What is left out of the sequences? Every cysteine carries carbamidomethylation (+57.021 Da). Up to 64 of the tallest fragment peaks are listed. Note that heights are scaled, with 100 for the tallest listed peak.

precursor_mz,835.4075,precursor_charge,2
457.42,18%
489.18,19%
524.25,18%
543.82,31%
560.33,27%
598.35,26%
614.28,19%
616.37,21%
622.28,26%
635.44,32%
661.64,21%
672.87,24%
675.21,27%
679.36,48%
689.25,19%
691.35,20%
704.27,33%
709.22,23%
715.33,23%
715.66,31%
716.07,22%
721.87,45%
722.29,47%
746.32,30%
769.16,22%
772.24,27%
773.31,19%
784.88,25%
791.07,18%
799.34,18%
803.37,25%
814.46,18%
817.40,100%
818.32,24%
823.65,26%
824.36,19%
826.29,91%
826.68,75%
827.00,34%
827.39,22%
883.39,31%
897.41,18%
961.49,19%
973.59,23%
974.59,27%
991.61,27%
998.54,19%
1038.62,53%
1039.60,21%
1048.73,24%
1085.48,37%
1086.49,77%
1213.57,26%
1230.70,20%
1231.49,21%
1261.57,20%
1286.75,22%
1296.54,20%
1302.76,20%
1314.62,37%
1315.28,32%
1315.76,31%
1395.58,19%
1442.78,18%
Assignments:
622.28 → y(5)
679.36 → y(6) +G
883.39 → y(8) +GF
998.54 → y(9) +S(+27.99)
1085.48 → y(10) +S
1213.57 → y(11) +Q
1314.62 → y(12) +T
1442.78 → y(13) +Q
722.29 → y(13)(2+)
1296.54 → b(12)
1395.58 → b(13) +V
826.68 → prec-18(2+)
Candidates: {"NIQTQSS(+27.99)GFGTFVQK": "probable"}
Modifications: formylation on S7
Elemental formula: C73H112N20O25
Calculated monoisotopic mass: 1668.8107 Da
Protein: Uncharacterized protein (AB1Y20_022173, A0AB34JIK0)
Residues: 108-122
Measured neutral mass: 1668.800 Da
Order not shown by the fragments: N1-I2, G8-F9, T11-F12, Q14-K15

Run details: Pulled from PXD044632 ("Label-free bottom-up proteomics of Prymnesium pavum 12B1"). The origin of the sample is Prymnesium parvum. Conditions of this sample: strain: 12B1; material: lyophilized cell pellet; extract: tryptic peptides (urea/SDS lysate). The protease used was trypsin. Acquired on Orbitrap Fusion with CID. Fragment masses are of low resolution, good to about 0.5 m/z.